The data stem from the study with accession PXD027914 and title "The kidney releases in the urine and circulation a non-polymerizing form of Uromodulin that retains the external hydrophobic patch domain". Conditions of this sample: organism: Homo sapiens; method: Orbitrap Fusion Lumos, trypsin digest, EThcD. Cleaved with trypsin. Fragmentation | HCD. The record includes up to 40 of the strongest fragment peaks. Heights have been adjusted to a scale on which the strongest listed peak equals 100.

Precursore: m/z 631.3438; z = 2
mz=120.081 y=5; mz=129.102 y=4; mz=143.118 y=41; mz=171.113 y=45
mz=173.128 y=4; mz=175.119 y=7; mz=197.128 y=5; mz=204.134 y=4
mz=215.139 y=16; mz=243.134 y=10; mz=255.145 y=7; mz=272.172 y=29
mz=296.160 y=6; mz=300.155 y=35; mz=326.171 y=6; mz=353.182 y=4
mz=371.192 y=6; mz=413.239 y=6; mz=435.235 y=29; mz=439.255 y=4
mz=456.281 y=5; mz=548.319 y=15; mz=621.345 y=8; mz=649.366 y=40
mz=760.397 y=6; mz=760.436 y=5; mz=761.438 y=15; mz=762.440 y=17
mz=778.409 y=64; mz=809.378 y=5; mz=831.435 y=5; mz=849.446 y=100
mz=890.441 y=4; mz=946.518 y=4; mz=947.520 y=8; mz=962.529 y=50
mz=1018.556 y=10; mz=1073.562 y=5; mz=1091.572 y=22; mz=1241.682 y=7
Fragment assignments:
a2 143.118
b2 171.113
y1 175.119
TI-H2O internal 197.128
TI internal 215.139
LE internal 243.134
y2-NH3 255.145
y2 272.172
b3 300.155
b4 413.239
y3 435.235
y4 548.319
y5 649.366
y6-H2O 760.397
y6 778.409
y7-H2O 831.435
y7 849.446
y8 962.529
y9-H2O 1073.562
y9 1091.572
Best candidate: GLELAETIYPR (75%); or GLELAETLYPR (25%)
The sequence fits with Ile and with Leu.
Neutral mass: 1260.673 Da